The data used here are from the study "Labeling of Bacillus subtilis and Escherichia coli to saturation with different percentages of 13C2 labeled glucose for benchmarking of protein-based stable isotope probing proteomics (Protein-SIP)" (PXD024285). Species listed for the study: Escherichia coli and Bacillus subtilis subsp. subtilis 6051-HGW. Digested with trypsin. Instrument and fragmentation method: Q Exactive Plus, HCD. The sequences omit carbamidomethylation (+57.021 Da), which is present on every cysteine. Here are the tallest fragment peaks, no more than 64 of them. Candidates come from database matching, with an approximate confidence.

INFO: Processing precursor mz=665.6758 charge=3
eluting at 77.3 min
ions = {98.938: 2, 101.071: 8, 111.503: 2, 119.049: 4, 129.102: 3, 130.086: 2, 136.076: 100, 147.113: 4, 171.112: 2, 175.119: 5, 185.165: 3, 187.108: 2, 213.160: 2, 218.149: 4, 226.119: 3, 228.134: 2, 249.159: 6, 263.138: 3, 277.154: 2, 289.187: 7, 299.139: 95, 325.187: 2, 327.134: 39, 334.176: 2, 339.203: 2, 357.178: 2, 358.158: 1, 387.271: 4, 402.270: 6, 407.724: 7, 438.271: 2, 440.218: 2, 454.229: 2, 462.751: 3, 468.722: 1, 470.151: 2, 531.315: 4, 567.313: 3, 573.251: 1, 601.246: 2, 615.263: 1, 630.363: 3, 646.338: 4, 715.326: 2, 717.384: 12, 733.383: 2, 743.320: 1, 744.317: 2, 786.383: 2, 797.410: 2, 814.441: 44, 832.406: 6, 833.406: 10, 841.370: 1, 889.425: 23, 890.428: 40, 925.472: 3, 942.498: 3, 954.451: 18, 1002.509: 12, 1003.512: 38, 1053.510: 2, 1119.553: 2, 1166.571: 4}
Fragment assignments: y1+ +R = 175.119, y3+ +LV = 387.271, y5+ +QD = 630.363, y6+ +S = 717.384, y7+ +P = 814.441, y7++ = 407.724, y8+ +Q = 942.498, b3+ +LPQ = 339.203, b4+ +V = 438.271, b5+ +E = 567.313, b10+ = 954.451, b11+ +V = 1053.510, y7-NH3+ = 797.410, y8-NH3+ = 925.472, y8-H2O++ = 462.751, Q immonium = 101.071
Assignment: LPQVEGTGGDVQPSQDLVR
Confidence: 99%
Mods: none
Molecular formula: C84H139N25O31
Error: -0.7 ppm
Explained intensity: 21%
Source protein: Chaperone protein ClpB (clpB, P63285)
Species: Escherichia coli
Neutral mass: 1994.006 Da
Residues the ladder does not order: L1-Q3, G6-D10, Q15-D16, L17-V18